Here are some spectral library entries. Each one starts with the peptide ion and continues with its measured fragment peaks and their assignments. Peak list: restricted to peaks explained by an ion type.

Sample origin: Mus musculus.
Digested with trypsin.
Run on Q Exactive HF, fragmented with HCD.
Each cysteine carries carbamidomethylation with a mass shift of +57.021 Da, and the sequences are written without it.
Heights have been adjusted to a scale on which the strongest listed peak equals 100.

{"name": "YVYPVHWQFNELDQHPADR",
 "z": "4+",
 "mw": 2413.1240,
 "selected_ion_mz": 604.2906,
 "m_z": [159.092,175.119,233.129,235.144,237.135,244.093,261.123,263.139,296.151,298.151,324.147,334.188,353.175,353.667,360.192,361.184,362.181,458.236,476.236,497.250,595.296,598.278,648.328,663.652,663.984,671.314,706.330,717.999,723.355,726.833,735.343,819.873,828.384,838.382,896.913,951.466,1080.511,1194.550,1341.618],
 "relInt": [6,18,4,100,4,4,6,24,3,6,5,7,7,10,3,4,3,72,3,6,15,11,3,6,11,5,6,12,11,4,3,4,6,19,9,8,3,5,3],
 "annotation": ["Imm-W","y1","YP-CO internal","a2","VH internal","NE internal","YP internal","b2","HW-CO internal","y5++","HW internal","PVH internal","y6-H2O++","y6-NH3++","VYP internal","y3","y6++","y4","y8++","YPVH internal","y5","y14+++","PVHWQ internal","y16+++","y16+++ M+1","y11++","y6-NH3","y17+++","y6","y12-NH3++","y12++","y13-NH3++","y13++","y7","y14++","y8","y9","y10","y11"]}
Confidence: high, 99%

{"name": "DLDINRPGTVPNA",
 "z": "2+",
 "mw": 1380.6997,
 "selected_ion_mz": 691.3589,
 "m_z": [201.124,204.098,229.119,284.125,301.151,316.151,344.146,727.373,925.484,982.497,1053.569,1081.563,1153.600],
 "relInt": [55,13,13,24,100,18,27,12,19,9,71,54,15],
 "annotation": ["a2","y2","b2","y3-NH3","y3","a3","b3","b6","y9","b9","a10","b10","y11"]}
Confidence: high, 99%

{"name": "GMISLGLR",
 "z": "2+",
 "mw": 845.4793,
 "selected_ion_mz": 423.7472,
 "m_z": [158.093,161.075,171.113,173.129,175.119,189.069,201.124,217.137,245.132,258.145,288.203,302.153,328.199,345.225,371.177,371.230,441.281,458.309,527.330,528.314,545.341,640.415,658.425],
 "relInt": [4,29,2,5,13,18,8,4,2,5,2,2,6,20,3,2,2,22,3,2,100,3,52],
 "annotation": ["y1-NH3","a2","LG internal","IS-CO internal","y1","b2","IS internal","MI-CO internal","MI internal","SLG internal","y2","b3","y3-NH3","y3","b4-H2O","ISLG internal","y4-NH3","y4","y5-H2O","y5-NH3","y5","y6-H2O","y6"]}
Confidence: high, 99%